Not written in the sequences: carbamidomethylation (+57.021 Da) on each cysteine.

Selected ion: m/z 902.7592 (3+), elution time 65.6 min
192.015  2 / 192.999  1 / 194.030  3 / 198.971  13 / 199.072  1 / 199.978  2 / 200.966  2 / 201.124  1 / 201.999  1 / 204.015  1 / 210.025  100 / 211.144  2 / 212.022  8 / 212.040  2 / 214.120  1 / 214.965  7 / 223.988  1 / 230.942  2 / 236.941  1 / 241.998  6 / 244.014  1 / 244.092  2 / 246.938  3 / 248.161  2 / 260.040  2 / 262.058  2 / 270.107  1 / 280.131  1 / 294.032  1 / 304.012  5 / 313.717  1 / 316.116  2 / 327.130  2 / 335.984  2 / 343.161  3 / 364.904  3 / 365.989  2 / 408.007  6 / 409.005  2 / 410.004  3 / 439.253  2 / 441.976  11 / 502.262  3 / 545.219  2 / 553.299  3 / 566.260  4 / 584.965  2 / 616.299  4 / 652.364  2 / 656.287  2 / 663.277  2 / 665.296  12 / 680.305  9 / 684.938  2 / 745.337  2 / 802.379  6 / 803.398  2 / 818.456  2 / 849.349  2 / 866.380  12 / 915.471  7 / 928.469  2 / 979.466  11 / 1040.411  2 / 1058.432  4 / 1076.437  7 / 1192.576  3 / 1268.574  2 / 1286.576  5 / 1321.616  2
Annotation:
866.38 → y_7+
979.47 → y_8+
680.31 → y_6+
915.47 → y_8-CH4SO+
1076.44 → b_11+
802.38 → y_7-CH4SO+
1286.58 → b_13+
566.26 → y_5+
1058.43 → b_11-H2O+
502.26 → y_5-CH4SO+
343.16 → int VEN
553.30 → int PLVEN
1192.58 → y_10+
1268.57 → b_13-H2O+
745.34 → b_8+
545.22 → b_6+
1321.62 → y_11+
849.35 → y_7-NH3+
652.36 → int PLVENV
248.16 → y_2+
327.13 → b_4-H2O+
663.28 → y_6-NH3+
439.25 → int EPLV
316.12 → int DEA
Match: AGTDEASLDSEPLVENVLWNGNM[Oxidation]TK (0.90)
Mods: oxidation on M23
Molecular formula: C114H180N30O44S
Calculated mass: 2705.2490 Da
Precursor error: +2.5 ppm
Intensity explained: 29%
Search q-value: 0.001
From protein: Coilin (COIL, Q8RWK8)
Location: 344-368
Protein's organism: Arabidopsis thaliana
Measured neutral mass: 2705.256 Da
Peptide ends: one end was not made by the enzyme
Stretches of unproven order: A1-A6, S7-L8, D9-E11, P12-L13, N16-V17, G21-M23, T24-K25

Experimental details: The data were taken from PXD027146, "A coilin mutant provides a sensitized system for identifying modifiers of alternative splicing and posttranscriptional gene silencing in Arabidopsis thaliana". The sample was obtained from Arabidopsis thaliana. The peptides come from proteins digested with trypsin. The spectra come from Q Exactive, and fragmentation was by HCD.